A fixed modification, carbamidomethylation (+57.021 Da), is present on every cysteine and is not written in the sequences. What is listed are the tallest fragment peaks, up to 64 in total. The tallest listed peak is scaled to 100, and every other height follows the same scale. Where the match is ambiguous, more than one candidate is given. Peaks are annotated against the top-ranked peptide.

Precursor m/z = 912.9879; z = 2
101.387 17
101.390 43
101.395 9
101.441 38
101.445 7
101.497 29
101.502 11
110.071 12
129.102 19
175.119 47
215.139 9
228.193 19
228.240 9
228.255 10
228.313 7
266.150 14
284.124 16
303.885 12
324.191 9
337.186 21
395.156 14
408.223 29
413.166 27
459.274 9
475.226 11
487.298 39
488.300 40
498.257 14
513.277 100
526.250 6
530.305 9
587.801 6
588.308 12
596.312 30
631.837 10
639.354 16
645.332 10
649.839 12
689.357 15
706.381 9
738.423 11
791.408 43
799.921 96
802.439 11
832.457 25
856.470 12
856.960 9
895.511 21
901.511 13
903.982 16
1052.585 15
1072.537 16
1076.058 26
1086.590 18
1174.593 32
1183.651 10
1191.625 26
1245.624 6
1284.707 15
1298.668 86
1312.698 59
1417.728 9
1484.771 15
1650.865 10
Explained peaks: y1 = 175.119; int(PPA) = 266.150; b3 = 324.191; int(PPAA) = 337.186; int(PPAAA) = 408.223; y5 = 513.277; y12-NH3++ = 587.801; y12++ = 596.312; y13++ = 631.837; y17-NH3++ = 791.408; y17++ = 799.921; y18++ = 856.470; precursor-H2O++ = 903.982; y12-NH3 = 1174.593; b13 = 1183.651; y12 = 1191.625; y13-NH3 = 1245.624; a14 = 1284.707; b14 = 1312.698; y16-NH3 = 1484.771; b18 = 1650.865
Proposed peptide: [+42.0106]-ALPPAAAPPAGAREPPGSR, 90%
Chemical formula: C80H129N25O24 | Calculated monoisotopic mass: 1823.9642 Da | Precursor mass error: -1.6 ppm | Share of listed intensity explained: 44% | Bond coverage: 8 of 18 | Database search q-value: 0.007 | Protein's organism: Homo sapiens | Precursor neutral mass: 1823.961 Da

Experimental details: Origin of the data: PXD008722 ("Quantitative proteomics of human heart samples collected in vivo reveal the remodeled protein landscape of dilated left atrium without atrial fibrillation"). Taxonomy: Homo sapiens. Experimental condition: material: right atrium biopsy; clinical group: mitral valve regurgitation; fraction: 9. Digestion protease: trypsin. Instrument: Q Exactive, HCD.